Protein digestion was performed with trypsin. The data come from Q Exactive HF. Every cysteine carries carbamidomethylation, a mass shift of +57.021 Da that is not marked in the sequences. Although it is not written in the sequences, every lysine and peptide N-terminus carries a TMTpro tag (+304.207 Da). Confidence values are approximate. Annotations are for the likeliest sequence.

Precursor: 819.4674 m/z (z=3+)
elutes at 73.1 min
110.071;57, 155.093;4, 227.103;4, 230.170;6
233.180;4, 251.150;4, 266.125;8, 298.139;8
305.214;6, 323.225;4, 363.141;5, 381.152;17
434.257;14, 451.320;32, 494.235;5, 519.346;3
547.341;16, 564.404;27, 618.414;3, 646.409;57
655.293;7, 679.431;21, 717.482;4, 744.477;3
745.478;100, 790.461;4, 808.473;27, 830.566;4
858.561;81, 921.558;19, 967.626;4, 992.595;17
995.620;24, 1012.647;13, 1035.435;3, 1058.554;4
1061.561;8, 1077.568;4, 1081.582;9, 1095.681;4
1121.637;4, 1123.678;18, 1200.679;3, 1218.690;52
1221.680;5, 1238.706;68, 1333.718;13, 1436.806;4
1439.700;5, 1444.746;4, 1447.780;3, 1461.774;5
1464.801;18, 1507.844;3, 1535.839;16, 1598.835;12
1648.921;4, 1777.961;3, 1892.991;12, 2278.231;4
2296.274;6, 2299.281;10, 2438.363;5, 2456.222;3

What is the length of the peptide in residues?
16 amino acid residues.

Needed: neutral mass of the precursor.
2455.380 Da [(m/z − 1.00728) × 3].

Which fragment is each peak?
imm(H) 110.071
int. PE 227.103
int. IH 251.150
int. HQ 266.125
int. PEA 298.139
intact tag 305.214
int. HQD 381.152
b(1) 434.257
y(1) 451.320
int. IHQD 494.235
a(2) 519.346
b(2) 547.341
y(2) 564.404
a(3) 618.414
b(3) 646.409
int. PEALED 655.293
y(3) 679.431
a(4) 717.482
b(4) 745.478
y(4)-H2O 790.461
y(4) 808.473
a(5) 830.566
b(5) 858.561
y(5) 921.558
a(6) 967.626
y(6) 992.595
b(6) 995.620
a(7) 1095.681
y(7) 1121.637
b(7) 1123.678
y(8)-H2O 1200.679
y(8) 1218.690
b(8)-NH3 1221.680
b(8) 1238.706
y(9) 1333.718
a(10) 1436.806
y(10)-NH3 1444.746
b(10)-NH3 1447.780
y(10) 1461.774
b(10) 1464.801
a(11) 1507.844
b(11) 1535.839
y(11) 1598.835
b(12) 1648.921
b(13) 1777.961
b(14) 1892.991

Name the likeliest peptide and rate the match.
1) EIVVIHQDPEALEDIK (prob. 99%)

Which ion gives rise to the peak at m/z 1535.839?
It is b(11) at m/z 1535.839: the first 11 residues (EIVVIHQDPEA), charge 1+.

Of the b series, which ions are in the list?
b1, b2, b3, b4, b5, b6, b7, b8, b10, b11, b12, b13 and b14.

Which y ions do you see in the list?
y1, y2, y3, y4, y5, y6, y7, y8, y9, y10 and y11.

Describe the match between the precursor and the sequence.
Taking 819.4679 as the calculated m/z, the error equals -0.6 ppm.